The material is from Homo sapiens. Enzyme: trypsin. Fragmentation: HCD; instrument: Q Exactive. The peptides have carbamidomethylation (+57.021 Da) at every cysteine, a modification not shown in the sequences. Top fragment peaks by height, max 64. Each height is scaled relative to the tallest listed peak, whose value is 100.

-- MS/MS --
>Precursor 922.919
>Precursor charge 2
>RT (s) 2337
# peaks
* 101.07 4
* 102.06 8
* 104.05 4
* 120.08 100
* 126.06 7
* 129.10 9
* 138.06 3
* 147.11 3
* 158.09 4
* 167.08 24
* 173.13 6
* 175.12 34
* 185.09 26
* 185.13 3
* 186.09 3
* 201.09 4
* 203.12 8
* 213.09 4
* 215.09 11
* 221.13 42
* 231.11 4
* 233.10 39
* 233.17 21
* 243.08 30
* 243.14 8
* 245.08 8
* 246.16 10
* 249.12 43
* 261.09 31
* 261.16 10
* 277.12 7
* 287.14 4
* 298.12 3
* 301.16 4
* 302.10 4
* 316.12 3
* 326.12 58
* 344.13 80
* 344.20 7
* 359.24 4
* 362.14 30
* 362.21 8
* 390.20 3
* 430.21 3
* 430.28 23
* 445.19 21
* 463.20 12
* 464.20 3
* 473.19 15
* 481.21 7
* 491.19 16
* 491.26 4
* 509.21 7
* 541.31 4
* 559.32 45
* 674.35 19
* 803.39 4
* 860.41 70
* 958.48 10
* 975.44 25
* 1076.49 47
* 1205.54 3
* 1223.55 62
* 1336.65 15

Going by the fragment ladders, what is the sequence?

Precursor m/z = 922.919, charge = 2+, neutral mass = 1843.823 Da.

y ions in order from the C-terminus, measured from water plus a proton (19.018):
y1 175.12: +156.10 = R
y2 246.16: +71.04 = A
y3 359.24: +113.08 = L/I
y4 430.28: +71.04 = A
y5 559.32: +129.04 = E
y6 674.35: +115.03 = D
y7 803.39: +129.04 = E
y8 860.41: +57.02 = G
y9 975.44: +115.03 = D
y10 1076.49: +101.05 = T
y11 1223.55: +147.06 = F
y12 1336.65: +113.10 = L/I
Whole peptide (MH+) minus the last y ion: 508.18 = a stretch of undetermined residues

Beginning at a proton (1.007), read the b ions from the N-terminus:
b2 261.09: +260.08 = tentatively E + M, order unknown
b3 362.14: +101.05 = T
b4 509.21: +147.07 = F

That gives <260.08>TFLFTDGEDEALAR; these steps do not settle the rest. Read L as L or I.

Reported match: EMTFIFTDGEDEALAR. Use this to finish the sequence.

EM accounts for the 260.08 gap (calc. 260.083).
The whole peptide comes to 1843.830 Da, against 1843.823 measured.

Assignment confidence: very high
Peaks accounted for: 175.12 is y1 | 246.16 is y2 | 359.24 is y3 | 430.28 is y4 | 559.32 is y5 | 674.35 is y6 | 803.39 is y7 | 860.41 is y8 | 975.44 is y9 | 1076.49 is y10 | 1223.55 is y11 | 1336.65 is y12 | 261.09 is b2 | 362.14 is b3 | 509.21 is b4 | 158.09 is y1-NH3 | 541.31 is y5-H2O | 1205.54 is y11-H2O | 243.08 is b2-H2O | 344.13 is b3-H2O | 491.19 is b4-H2O | 102.06 is a1 | 233.10 is a2 | 481.21 is a4 | 185.13 is AL internal | 201.09 is EA internal | 221.13 is TF-CO internal | 231.11 is TF-H2O internal | 233.17 is FI-CO internal | 245.08 is ED internal | 249.12 is TF internal | 261.16 is FI internal | 302.10 is DGE internal | 316.12 is DEA internal | 344.20 is TFI-H2O internal | 362.21 is TFI internal | 104.05 is Imm-M | 120.08 is Imm-F